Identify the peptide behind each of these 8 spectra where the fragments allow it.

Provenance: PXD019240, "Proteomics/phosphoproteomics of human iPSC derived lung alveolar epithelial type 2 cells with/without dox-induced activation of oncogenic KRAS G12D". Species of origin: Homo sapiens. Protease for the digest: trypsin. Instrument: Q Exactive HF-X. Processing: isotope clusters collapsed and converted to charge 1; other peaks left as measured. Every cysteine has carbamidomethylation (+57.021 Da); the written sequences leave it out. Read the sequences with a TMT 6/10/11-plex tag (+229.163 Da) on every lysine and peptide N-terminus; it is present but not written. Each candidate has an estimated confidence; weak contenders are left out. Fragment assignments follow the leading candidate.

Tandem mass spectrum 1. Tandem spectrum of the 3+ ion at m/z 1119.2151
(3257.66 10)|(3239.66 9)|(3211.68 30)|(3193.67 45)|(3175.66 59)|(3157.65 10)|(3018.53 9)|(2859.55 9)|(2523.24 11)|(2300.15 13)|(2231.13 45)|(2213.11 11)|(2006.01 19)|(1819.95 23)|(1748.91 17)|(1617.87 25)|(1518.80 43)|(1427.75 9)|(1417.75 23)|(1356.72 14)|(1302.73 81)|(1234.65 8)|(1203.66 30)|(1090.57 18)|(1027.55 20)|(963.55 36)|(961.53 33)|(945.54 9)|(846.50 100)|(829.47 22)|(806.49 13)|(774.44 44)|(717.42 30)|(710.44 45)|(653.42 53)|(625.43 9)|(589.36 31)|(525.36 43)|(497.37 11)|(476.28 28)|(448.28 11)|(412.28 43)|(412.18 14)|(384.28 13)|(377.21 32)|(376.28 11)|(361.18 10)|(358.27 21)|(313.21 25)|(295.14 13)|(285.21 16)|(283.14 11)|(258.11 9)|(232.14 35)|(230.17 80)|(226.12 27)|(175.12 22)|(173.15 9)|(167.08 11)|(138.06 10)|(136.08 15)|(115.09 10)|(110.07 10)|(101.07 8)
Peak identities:
175.12	y1 +R
232.14	y2 +G
361.18	y3 +E
846.50	y5 +QK
961.53	y6 +D
1090.57	y7 +E
1203.66	y8 +L
1302.73	y9 +V
1417.75	y10 +D
1518.80	y11 +T
1617.87	y12 +V
1748.91	y13 +M
1819.95	y14 +A
2006.01	y16 +GE
2231.13	y18 +PQ
377.21	b1 +M[Oxidation]
476.28	b2 +V
589.36	b3 +I
717.42	b4 +Q
774.44	b5 +G
829.47	y5-NH3
2213.11	y18-H2O
2300.15	y19-H3PO4
412.28	b2-CH4SO
525.36	b3-CH4SO
653.42	b4-CH4SO
710.44	b5-CH4SO
1027.55	b8-H3PO4
448.28	a2
226.12	PQ internal
258.11	GEA internal
283.14	QGP internal
412.18	PQGE internal
101.07	immonium Q
230.17	intact tag
Sequence: M[Oxidation]VIQGPSS[Phospho]PQGEAMVTDVLEDQKEGR (confidence 85%); M[Oxidation]VIQGPS[Phospho]SPQGEAMVTDVLEDQKEGR (confidence 10%)
Mass error: -0.2 ppm; Explained intensity: 70%; Bond coverage: 20 of 25; Protein match: TP53-binding protein 1 (TP53BP1, Q12888)

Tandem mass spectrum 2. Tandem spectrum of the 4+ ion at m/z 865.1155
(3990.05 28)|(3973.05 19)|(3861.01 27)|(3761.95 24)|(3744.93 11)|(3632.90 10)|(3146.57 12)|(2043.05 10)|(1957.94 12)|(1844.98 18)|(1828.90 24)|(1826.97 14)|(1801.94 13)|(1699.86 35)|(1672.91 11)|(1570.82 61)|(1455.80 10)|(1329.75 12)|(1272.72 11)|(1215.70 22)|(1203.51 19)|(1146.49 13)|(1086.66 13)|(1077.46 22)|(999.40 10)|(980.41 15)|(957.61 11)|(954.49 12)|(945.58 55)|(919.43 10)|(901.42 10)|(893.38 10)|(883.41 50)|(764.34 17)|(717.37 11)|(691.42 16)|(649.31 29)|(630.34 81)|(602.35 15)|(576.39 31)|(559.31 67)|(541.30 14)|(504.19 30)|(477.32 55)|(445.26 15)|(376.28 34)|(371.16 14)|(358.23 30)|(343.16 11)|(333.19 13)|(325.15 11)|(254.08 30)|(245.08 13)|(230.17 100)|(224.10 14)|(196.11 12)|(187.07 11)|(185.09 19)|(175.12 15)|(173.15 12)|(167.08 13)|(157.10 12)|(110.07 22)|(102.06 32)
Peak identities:
175.12	y1 +R
333.19	y3 +SA
649.31	y6 +GMQ
764.34	y7 +D
893.38	y8 +E
980.41	y9 +S
1077.46	y10 +P
957.61	b4
1086.66	b5 +E
1215.70	b6 +E
1272.72	b7 +G
1329.75	b8 +G
1146.49	y11-H3PO4
1203.51	y12-H3PO4
1455.80	b10-H3PO4
1570.82	b11-H3PO4
1699.86	b12-H3PO4
1828.90	b13-H3PO4
1957.94	b14-H3PO4
102.06	immonium E
230.17	intact tag
Sequence: EKLQEEGGGS[Phospho]DEEETGS[Phospho]PSEDGMQSAR (confidence 90%); EKLQEEGGGSDEEET[Phospho]GS[Phospho]PSEDGMQSAR (confidence 10%)
Mass error: +0.3 ppm; Explained intensity: 35%; Bond coverage: 12 of 26; Protein match: Periodic tryptophan protein 1 homolog (PWP1, Q13610)

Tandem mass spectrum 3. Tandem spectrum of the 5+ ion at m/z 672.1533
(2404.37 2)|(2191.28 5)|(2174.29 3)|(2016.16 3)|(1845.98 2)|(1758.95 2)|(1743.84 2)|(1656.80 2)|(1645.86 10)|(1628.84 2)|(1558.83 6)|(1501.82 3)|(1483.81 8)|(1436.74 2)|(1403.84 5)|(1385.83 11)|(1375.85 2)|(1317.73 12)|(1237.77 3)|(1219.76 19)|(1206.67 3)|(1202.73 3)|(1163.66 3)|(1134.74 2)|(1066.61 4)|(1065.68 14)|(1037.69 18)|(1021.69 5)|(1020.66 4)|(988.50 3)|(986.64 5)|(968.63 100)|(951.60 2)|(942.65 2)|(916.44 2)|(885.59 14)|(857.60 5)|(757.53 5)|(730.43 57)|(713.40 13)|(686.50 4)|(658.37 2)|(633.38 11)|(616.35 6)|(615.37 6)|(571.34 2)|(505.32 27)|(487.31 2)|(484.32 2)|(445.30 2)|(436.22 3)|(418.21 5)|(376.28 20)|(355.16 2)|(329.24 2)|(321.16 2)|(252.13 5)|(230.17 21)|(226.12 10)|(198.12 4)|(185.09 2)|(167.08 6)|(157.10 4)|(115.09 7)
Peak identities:
376.28	y1 +K
505.32	y2 +E
633.38	y3 +Q
730.43	y4 +P
329.24	b1 +V
686.50	b2 +K
757.53	b3 +A
885.59	b4 +Q
1066.61	b5 +T[Phospho]
1163.66	b6 +P
1317.73	b8 +PG
1501.82	b10 +PS
1758.95	b13 +LSG
1845.98	b14 +S
487.31	y2-H2O
615.37	y3-H2O
616.35	y3-NH3
713.40	y4-NH3
968.63	b5-H3PO4
1065.68	b6-H3PO4
1219.76	b8-H3PO4
1403.84	b10-H3PO4
1483.81	b10-H2O
857.60	a4
157.10	PS-CO internal
167.08	PS-H2O internal
185.09	PS internal
198.12	PQ-CO internal
226.12	PQ internal
252.13	PPG internal
355.16	PQE internal
436.22	PPGPS internal
445.30	SK internal
230.17	intact tag
Sequence: VKAQT[Phospho]PPGPSLSGSKS[Phospho]PCPQEK (confidence 65%); VKAQT[Phospho]PPGPSLS[Phospho]GSKSPCPQEK (confidence 15%); VKAQT[Phospho]PPGPSLSGS[Phospho]KSPCPQEK (confidence 10%)
Protein match: Serine/arginine repetitive matrix protein 2 (SRRM2, Q9UQ35)

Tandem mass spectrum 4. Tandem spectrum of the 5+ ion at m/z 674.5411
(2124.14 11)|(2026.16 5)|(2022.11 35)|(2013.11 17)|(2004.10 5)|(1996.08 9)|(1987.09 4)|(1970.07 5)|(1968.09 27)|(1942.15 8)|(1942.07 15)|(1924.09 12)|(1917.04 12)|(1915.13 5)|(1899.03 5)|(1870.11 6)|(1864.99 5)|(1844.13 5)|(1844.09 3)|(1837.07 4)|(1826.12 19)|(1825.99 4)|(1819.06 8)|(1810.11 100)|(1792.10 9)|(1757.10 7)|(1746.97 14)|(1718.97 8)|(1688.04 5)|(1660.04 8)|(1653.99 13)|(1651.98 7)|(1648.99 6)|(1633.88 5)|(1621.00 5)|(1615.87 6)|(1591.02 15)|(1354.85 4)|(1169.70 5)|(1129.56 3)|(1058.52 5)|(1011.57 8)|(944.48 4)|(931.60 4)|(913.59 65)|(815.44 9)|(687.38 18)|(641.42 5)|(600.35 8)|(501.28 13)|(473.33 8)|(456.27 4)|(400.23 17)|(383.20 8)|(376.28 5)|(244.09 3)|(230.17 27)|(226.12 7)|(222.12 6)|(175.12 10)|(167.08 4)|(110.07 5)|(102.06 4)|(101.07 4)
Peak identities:
175.12	y1 +R
400.23	y3 +PQ
501.28	y4 +T
600.35	y5 +V
687.38	y6 +S
815.44	y7 +Q
944.48	y8 +E
1058.52	y9 +N
1129.56	y10 +A
1011.57	b5
1633.88	b11
1746.97	b12 +I
383.20	y3-NH3
913.59	b5-H3PO4
1615.87	b11-H2O
1648.99	b12-H3PO4
1917.04	b14-H3PO4
1718.97	a12
101.07	immonium Q
102.06	immonium E
230.17	intact tag
Sequence: VKSGT[Phospho]PPRQGSITS[Phospho]PQANEQSVTPQR (confidence 55%); VKS[Phospho]GTPPRQGSITS[Phospho]PQANEQSVTPQR (confidence 15%); VKSGT[Phospho]PPRQGSIT[Phospho]SPQANEQSVTPQR (confidence 10%)
Protein match: Serine/arginine repetitive matrix protein 2 (SRRM2, Q9UQ35)

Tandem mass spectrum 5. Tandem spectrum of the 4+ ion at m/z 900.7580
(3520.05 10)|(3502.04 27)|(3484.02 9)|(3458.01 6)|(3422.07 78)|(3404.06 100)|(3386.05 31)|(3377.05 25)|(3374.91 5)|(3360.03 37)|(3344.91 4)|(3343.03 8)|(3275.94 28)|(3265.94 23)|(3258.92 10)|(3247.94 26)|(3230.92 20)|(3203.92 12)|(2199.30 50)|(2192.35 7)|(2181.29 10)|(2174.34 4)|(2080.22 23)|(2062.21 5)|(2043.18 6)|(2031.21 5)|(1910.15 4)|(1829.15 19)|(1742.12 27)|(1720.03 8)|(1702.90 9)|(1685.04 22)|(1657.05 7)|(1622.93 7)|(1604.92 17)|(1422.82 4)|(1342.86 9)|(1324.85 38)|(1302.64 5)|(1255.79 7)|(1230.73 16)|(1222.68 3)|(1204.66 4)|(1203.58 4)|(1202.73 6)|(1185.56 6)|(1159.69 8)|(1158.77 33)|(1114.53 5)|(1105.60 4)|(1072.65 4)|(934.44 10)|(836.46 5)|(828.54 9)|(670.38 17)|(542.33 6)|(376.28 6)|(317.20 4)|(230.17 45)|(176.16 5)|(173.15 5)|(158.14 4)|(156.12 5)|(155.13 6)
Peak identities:
376.28	y1 +K
1158.77	y6
1422.82	y8 +PS[Phospho]
317.20	b1 +S
828.54	b4 +GPK
1072.65	b6 +PF
1159.69	b7 +S
1230.73	b8 +A
1685.04	b10 +PK
1910.15	b12 +PQ
1324.85	y8-H3PO4
2080.22	b14-H3PO4
1202.73	a8
1657.05	a10
230.17	intact tag
Sequence: SGPKPFSAPKPQTS[Phospho]PS[Phospho]PKRATK (confidence 85%)
Mass error: +0.4 ppm; Explained intensity: 24%; Bond coverage: 10 of 21; Protein match: Adenylyl cyclase-associated protein 1 (CAP1, Q01518)

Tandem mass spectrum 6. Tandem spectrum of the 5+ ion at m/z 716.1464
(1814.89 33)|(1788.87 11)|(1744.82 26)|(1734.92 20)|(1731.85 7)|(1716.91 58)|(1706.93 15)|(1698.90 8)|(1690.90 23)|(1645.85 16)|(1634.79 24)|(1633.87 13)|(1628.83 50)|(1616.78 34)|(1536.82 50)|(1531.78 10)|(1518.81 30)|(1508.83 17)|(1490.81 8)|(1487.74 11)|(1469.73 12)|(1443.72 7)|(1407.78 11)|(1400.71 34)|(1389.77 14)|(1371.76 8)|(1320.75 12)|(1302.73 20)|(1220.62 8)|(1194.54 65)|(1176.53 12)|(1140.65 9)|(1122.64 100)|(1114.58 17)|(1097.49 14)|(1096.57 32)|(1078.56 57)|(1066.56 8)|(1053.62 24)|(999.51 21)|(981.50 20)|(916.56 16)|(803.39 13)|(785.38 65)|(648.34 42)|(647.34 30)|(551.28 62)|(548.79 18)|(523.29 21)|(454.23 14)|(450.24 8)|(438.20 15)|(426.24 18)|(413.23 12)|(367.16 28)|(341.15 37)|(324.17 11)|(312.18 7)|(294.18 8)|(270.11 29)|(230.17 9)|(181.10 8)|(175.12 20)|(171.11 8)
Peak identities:
175.12	y1 +R
312.18	y2 +H
413.23	y3 +T
647.34	y5 +PH
324.17	y5^2
1097.49	y9
1194.54	y10 +P
1744.82	y16
916.56	b4
1053.62	b5 +H
1220.62	b6 +S[Phospho]
1634.79	b10
1731.85	b11 +P
803.39	y7-H3PO4
999.51	y9-H3PO4
1096.57	y10-H3PO4
1176.53	y10-H2O
548.79	y10-H3PO4^2
1122.64	b6-H3PO4
1320.75	b8-H3PO4
1400.71	b8-H2O
1407.78	b9-H3PO4
1487.74	b9-H2O
1536.82	b10-H3PO4
1616.78	b10-H2O
1633.87	b11-H3PO4
1734.92	b12-H3PO4
1814.89	b12-H2O
270.11	PGD internal
294.18	PPV internal
341.15	PGDA internal
367.16	PPGD internal
438.20	PPGDA internal
450.24	PTPPG internal
454.23	PGDAL internal
551.28	PPGDAL internal
230.17	intact tag
Sequence: NSQKHS[Phospho]PTSEPTPPGDALPPVSS[Phospho]PHTHR (confidence 80%); NSQKHS[Phospho]PTSEPTPPGDALPPVS[Phospho]SPHTHR (confidence 10%); NSQKHSPT[Phospho]SEPTPPGDALPPVSS[Phospho]PHTHR (confidence 5%)
Protein match: Epidermal growth factor receptor kinase substrate 8-like protein 2 (EPS8L2, Q9H6S3)

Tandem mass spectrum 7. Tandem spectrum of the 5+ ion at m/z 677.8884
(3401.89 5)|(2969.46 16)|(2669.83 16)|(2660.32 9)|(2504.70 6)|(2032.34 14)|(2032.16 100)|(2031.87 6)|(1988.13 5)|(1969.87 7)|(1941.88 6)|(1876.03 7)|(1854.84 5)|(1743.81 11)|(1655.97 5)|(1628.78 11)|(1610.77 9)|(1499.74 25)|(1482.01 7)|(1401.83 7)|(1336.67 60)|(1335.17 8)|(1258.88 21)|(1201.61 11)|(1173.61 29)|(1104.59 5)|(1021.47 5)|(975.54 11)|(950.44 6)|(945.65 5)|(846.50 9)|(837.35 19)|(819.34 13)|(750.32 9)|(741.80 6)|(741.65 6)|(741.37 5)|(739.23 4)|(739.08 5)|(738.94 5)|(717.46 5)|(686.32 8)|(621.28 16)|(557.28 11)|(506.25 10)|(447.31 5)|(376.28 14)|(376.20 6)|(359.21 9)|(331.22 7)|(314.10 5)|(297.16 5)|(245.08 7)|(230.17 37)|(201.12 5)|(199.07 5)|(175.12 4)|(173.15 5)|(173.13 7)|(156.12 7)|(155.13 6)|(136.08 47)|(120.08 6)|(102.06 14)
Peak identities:
376.28	y1 +K
447.31	y2 +A
717.46	y4 +RN
846.50	y5 +E
975.54	y6 +E
1104.59	y7 +E
359.21	b1 +E
506.25	b2 +M[Oxidation]
621.28	b3 +D
750.32	b4 +E
837.35	b5 +S
950.44	b6 +L
1021.47	b7 +A
1173.61	y8-H3PO4
1336.67	y9-H3PO4
1499.74	y10-H3PO4
1628.78	y11-H3PO4
1743.81	y12-H3PO4
557.28	b3-CH4SO
686.32	b4-CH4SO
819.34	b5-H2O
331.22	a1
173.13	SL-CO internal
201.12	SL internal
245.08	DE internal
102.06	immonium E
136.08	immonium Y
230.17	intact tag
Sequence: EM[Oxidation]DESLANLS[Phospho]EDEYYS[Phospho]EEERNAK (confidence 99%)
Mass error: +0.6 ppm; Explained intensity: 54%; Bond coverage: 13 of 22; Protein match: Lysine-specific histone demethylase 1A (KDM1A, O60341)

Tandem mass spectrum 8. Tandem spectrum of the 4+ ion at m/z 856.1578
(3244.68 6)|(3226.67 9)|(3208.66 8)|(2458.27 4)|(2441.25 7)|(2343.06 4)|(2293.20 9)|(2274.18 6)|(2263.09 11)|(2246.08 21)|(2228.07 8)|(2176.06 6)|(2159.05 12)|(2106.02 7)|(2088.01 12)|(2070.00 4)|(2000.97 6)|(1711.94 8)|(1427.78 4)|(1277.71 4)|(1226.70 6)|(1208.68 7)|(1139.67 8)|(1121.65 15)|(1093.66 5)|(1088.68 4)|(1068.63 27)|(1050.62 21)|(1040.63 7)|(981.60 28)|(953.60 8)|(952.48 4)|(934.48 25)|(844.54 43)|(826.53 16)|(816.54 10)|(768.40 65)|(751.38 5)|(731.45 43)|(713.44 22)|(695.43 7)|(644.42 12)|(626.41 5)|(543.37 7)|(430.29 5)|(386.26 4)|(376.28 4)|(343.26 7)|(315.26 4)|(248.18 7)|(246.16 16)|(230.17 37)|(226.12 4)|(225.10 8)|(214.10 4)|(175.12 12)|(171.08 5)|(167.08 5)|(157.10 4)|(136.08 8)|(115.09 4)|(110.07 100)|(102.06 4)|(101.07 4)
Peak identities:
175.12	y1 +R
246.16	y2 +A
768.40	y7
343.26	b1 +I
430.29	b2 +S
543.37	b3 +L
644.42	b4 +T
731.45	b5 +S
844.54	b6 +L
981.60	b7 +H
1068.63	b8 +S
1139.67	b9 +A
1226.70	b10 +S
1427.78	b12 +SN
751.38	y7-NH3
934.48	y9-H3PO4
2343.06	y23-H3PO4
626.41	b4-H2O
713.44	b5-H2O
826.53	b6-H2O
1050.62	b8-H2O
1121.65	b9-H2O
1208.68	b10-H2O
315.26	a1
816.54	a6
953.60	a7
1040.63	a8
225.10	HS internal
226.12	PQ internal
101.07	immonium Q
102.06	immonium E
110.07	immonium H
230.17	intact tag
Sequence: ISLTSLHSASSNTSLSGHRGS[Phospho]PS[Phospho]PPQAEAR (confidence 45%); ISLTSLHSASSNTS[Phospho]LSGHRGSPS[Phospho]PPQAEAR (confidence 10%); ISLTSLHSASSNTSLS[Phospho]GHRGSPS[Phospho]PPQAEAR (confidence 10%); ISLTSLHSASSNTS[Phospho]LSGHRGS[Phospho]PSPPQAEAR (confidence 5%)